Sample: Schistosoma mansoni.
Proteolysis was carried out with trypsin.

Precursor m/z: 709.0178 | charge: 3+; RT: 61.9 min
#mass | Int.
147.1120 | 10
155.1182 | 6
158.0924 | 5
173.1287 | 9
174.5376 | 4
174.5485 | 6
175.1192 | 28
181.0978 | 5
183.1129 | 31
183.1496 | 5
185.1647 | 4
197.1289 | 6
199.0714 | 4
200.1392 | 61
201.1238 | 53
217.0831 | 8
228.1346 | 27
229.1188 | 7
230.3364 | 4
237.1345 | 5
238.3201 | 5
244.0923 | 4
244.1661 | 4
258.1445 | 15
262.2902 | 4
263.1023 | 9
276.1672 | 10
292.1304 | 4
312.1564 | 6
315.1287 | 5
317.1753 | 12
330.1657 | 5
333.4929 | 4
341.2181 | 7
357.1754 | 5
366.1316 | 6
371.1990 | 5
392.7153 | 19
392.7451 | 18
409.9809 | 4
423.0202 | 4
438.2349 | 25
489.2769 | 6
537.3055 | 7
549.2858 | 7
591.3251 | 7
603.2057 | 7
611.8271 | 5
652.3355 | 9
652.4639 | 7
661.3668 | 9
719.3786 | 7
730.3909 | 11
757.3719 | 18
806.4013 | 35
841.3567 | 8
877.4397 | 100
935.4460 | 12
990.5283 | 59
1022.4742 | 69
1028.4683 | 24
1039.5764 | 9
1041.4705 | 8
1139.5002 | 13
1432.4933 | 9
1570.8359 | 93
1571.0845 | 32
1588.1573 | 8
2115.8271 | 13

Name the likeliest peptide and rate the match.
VTELADQLVQGGDFDVYQK, probability 0.99

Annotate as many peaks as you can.
  201.1238 b2
  183.1129 b2-H2O
  438.2349 y3
  1028.4683 y9
  757.3719 b7
  258.1445 y2-NH3
  1139.5002 y10-NH3
  147.1120 y1
  173.1287 a2
  652.3355 y5
  537.3055 y4
  341.2181 int(QLV)
  312.1564 b3-H2O
  330.1657 b3
  357.1754 int(DQL)
  315.1287 int(ADQ)